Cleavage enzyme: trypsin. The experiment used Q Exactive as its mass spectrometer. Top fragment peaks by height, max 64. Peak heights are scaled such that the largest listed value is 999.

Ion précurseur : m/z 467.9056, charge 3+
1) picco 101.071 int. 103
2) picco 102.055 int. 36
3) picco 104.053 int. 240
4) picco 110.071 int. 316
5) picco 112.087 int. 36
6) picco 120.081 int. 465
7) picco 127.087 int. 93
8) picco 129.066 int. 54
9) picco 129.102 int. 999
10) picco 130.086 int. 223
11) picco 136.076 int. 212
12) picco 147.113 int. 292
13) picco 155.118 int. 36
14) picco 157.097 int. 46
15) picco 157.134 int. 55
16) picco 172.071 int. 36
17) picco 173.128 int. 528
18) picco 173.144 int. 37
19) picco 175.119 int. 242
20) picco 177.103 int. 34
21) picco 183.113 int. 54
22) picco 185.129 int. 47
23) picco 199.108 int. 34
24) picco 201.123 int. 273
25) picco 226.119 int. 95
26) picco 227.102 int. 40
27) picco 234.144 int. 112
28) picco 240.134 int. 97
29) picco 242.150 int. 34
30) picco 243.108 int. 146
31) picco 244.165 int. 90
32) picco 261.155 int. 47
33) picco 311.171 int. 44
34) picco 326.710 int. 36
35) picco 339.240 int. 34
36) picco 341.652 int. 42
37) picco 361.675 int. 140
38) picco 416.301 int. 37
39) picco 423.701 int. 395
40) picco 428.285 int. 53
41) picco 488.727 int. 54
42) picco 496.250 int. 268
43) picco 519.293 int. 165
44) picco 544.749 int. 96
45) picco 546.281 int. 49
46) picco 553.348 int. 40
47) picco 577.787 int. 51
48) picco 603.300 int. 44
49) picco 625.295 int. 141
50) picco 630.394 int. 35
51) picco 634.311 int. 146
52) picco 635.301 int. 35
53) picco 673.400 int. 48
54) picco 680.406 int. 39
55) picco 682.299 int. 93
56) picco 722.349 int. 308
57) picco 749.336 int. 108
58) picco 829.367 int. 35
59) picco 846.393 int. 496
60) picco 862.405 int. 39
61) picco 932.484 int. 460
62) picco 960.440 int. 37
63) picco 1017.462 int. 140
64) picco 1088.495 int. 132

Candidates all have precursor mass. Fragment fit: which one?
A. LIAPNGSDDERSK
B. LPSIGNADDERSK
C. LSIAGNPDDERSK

Answer: C
b and y ions with a match: 5 for A, 5 for B and 12 for C.

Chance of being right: 99%
Peak annotations:
ion	m/z
imm E	102.055
imm R-NH3	112.087
y1-H2O	129.102
y1-NH3	130.086
y1	147.113
a2	173.128
b2-H2O	183.113
b2	201.123
y2	234.144
int(IAG)	242.150
int(AGN)	243.108
y7^2	423.701
y4	519.293
y10^2	544.749
y5	634.311
y6	749.336
y7-NH3	829.367
y7	846.393
y8	960.440
y9	1017.462
y10	1088.495
Further peaks fit a co-eluting peptide: VGGQKPIPEGYTR (3+, m/z 467.92): b2 157.097, y1 175.119, y4 496.250, y5 625.295, b7 680.406, y6 722.349, y8 932.484